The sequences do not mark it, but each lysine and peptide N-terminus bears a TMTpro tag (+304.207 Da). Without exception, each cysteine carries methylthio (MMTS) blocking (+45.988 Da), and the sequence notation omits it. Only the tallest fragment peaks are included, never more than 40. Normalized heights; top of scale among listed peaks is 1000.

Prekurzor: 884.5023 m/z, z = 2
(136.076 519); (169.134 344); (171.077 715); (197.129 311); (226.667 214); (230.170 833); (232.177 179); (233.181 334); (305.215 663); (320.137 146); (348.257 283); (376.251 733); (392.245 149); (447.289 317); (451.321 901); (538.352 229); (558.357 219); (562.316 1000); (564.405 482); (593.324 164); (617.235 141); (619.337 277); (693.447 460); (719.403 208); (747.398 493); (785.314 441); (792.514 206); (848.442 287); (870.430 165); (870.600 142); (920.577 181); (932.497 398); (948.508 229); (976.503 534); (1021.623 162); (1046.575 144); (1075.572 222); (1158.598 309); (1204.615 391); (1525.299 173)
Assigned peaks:
* 451.321 = y1
* 564.405 = y2
* 693.447 = y3
* 792.514 = y4
* 920.577 = y5
* 1021.623 = y6
* 376.251 = b1
* 447.289 = b2
* 562.316 = b3
* 619.337 = b4
* 747.398 = b5
* 848.442 = b6
* 976.503 = b7
* 1075.572 = b8
* 1204.615 = b9
* 348.257 = a1
* 719.403 = a5
* 948.508 = a7
* 305.215 = intact tag
Ranking:
#1 AADGQTQVEIK [99%]
Modified residues: only the fixed ones
Formula: C64[13C]14H132N16[15N]4O25
Monoisotopic mass: 1767.0024 Da
Precursor error: -7.0 ppm
Share of listed intensity explained: 56%
Cleavages seen: 10 of 10
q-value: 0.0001
Protein: Stress-70 protein, mitochondrial (HSPA9, P38646)
Protein positions: 475-485
Species: Homo sapiens
Measured neutral mass: 1766.990 Da

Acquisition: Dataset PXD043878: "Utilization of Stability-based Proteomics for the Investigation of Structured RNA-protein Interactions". The analysed material came from Homo sapiens. The sample: strain: LNCaP; material: nuclear lysate. Protein digestion was performed with trypsin. Instrument: Orbitrap Exploris 480, HCD.